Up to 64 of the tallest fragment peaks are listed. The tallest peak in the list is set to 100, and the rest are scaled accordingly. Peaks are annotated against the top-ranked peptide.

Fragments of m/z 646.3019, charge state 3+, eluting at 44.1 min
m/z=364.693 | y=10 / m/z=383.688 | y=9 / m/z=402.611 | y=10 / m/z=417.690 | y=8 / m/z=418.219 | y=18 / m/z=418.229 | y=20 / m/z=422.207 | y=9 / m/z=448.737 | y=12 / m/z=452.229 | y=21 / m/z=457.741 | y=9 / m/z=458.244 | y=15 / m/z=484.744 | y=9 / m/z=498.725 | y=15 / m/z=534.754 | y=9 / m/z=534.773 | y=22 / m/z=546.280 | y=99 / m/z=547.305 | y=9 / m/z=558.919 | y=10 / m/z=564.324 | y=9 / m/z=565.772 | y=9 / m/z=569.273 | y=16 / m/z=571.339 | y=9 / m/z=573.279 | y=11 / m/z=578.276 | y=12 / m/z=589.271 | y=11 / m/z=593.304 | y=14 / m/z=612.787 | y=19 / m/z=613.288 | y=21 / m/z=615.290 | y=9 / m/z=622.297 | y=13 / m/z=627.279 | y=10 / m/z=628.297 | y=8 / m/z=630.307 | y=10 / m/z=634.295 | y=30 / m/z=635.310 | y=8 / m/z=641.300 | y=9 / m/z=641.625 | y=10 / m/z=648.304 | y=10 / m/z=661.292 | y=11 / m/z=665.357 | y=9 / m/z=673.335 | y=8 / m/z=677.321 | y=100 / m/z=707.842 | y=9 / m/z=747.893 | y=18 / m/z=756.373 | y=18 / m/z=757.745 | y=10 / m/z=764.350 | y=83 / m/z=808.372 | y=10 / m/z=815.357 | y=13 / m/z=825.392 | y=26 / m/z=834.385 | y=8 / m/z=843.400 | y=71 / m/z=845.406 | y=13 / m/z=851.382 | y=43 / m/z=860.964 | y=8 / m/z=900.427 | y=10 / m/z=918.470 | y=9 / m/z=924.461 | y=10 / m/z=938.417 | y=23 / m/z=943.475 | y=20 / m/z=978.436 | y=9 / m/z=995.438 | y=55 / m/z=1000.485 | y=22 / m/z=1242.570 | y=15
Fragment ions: 418.219 = y3, 422.207 = b7²⁺, 534.754 = b10-H2O²⁺, 546.280 = y4, 578.276 = b11-H2O²⁺, 593.304 = b5, 677.321 = y5, 756.373 = b6, 764.350 = y6, 825.392 = b7-H2O, 843.400 = b7, 851.382 = y7, 924.461 = b8-H2O, 938.417 = y8, 995.438 = y9, 1242.570 = b12-H2O
Best match: VENHIYSVGSSSMQGWR, probability 0.50 / VENHLYSVGSSSMQGWR, probability 0.50
Neutral mass: 1935.884 Da

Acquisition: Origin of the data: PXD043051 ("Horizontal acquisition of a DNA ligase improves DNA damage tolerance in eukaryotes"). The sample material stems from Adineta vaga. Sample details: material: whole animal soluble protein extract. The digesting enzyme was trypsin. The instrument in this experiment was timsTOF Pro.